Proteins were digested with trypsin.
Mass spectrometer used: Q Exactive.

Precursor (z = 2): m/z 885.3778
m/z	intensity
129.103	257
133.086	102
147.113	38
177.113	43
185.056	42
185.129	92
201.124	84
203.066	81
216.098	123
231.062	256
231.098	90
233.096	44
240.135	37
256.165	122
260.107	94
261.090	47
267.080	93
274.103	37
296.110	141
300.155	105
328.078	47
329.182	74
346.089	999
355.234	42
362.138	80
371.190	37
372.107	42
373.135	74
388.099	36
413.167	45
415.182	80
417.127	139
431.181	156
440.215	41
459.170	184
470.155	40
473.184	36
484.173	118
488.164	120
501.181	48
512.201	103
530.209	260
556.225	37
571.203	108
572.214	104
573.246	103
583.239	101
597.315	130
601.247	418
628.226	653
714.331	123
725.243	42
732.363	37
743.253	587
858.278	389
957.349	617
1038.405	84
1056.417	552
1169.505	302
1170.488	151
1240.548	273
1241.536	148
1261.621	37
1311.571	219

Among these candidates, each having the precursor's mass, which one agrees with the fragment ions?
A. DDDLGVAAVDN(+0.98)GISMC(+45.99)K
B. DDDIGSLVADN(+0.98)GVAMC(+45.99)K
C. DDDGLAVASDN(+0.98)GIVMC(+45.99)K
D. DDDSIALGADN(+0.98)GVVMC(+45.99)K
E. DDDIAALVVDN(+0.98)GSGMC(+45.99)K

E
Matched b and y fragment ions: 6 for A, 6 for B, 4 for C, 4 for D and 18 for E.

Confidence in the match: high
Peak assignments: 129.10 (y1-H2O) | 147.11 (y1) | 185.13 (internal IA) | 203.07 (a2) | 231.06 (b2) | 256.17 (internal IAA) | 296.11 (y2) | 300.16 (internal DIA) | 328.08 (b3-H2O) | 346.09 (b3) | 355.23 (internal AALV) | 371.19 (internal DIAA) | 415.18 (internal DDIA) | 431.18 (a4) | 459.17 (b4) | 484.17 (y4) | 512.20 (b5-H2O) | 530.21 (b5) | 571.20 (y5) | 583.24 (b6-H2O) | 601.25 (b6) | 628.23 (y6) | 714.33 (b7) | 725.24 (y7-H2O) | 743.25 (y7) | 858.28 (y8) | 957.35 (y9) | 1038.41 (y10-H2O) | 1056.42 (y10) | 1169.51 (y11) | 1240.55 (y12) | 1311.57 (y13)